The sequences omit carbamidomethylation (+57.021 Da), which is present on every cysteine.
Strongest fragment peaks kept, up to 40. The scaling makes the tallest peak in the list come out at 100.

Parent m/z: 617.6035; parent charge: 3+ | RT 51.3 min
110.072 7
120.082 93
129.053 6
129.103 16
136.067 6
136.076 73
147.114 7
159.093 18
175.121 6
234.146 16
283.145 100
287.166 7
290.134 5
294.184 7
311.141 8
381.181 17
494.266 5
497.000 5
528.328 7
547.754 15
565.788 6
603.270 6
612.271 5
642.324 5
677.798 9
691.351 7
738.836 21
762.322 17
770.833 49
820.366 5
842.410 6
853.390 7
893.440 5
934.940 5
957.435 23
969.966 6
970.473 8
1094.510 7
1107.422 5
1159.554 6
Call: FYWMEHDGGSFLM[Oxidation]SK (99%)
Intensity explained: 83%
Bonds covered: 10 of 14
Observed mass: 1849.789 Da
Order not fixed by the main ion series: F1-Y2, G8-F11
Peak assignments: H immonium = 110.072, F immonium = 120.082, y1-H2O = 129.103, Y immonium = 136.076, y1 = 147.114, W immonium = 159.093, y2 = 234.146, a2 = 283.145, b2 = 311.141, y3 = 381.181, y4 = 494.266, y10^2 = 547.754, y11-H2O^2 = 603.270, y11^2 = 612.271, y12^2 = 677.798, y13-CH4SO^2 = 738.836, y13-NH3^2 = 762.322, y13^2 = 770.833, y8 = 842.410, y9-CH4SO = 893.440, y9 = 957.435, y10 = 1094.510

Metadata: Sample from Homo sapiens. Protein cleavage by trypsin. Fragmented using HCD.